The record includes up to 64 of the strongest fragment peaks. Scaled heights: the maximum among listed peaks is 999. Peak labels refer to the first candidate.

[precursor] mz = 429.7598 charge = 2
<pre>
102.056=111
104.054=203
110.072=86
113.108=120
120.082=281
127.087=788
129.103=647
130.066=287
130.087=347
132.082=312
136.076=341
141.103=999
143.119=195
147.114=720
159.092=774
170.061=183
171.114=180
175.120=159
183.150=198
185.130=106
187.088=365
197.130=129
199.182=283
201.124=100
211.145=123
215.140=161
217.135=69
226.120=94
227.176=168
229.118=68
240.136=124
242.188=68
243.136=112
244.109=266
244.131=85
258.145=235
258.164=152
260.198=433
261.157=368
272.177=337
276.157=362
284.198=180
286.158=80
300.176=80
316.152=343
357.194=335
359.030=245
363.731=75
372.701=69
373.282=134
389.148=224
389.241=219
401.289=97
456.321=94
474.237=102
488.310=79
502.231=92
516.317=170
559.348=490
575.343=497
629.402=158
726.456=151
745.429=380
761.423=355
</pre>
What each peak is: 102.06 -> immonium E; 129.10 -> y1-H2O; 130.09 -> y1-NH3; 147.11 -> y1; 159.09 -> immonium W; 258.15 -> y2-H2O; 272.18 -> a2; 276.16 -> y2; 284.20 -> int(GLI); 300.18 -> b2; 357.19 -> b3; 389.24 -> y3; 559.35 -> y5; 745.43 -> y6
Interpretation: IWGLIEK - very high
PTMs: none
Chemical formula: C42H67N9O10
Calculated monoisotopic mass: 857.5011 Da
Intensity explained: 33%
Source protein: Uncharacterized protein (CAALFM_C500160WA, A0A1D8PMU3)
Protein positions: 227-233
Observed mass: 857.505 Da
Order taken from the database: none
Likely also present: VWSDILK (2+, m/z 430.75): 260.20 -> y2; 286.16 -> b2; 373.28 -> y3; 488.31 -> y4; 575.34 -> y5; 761.42 -> y6

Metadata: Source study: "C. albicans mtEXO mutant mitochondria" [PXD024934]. The biological material was derived from Candida albicans. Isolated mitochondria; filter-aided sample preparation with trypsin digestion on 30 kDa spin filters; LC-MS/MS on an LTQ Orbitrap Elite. The sample: material: isolated mitochondria; extract: FASP trypsin digest. Enzyme: trypsin. Fragmentation by HCD; spectra measured on LTQ Orbitrap Elite.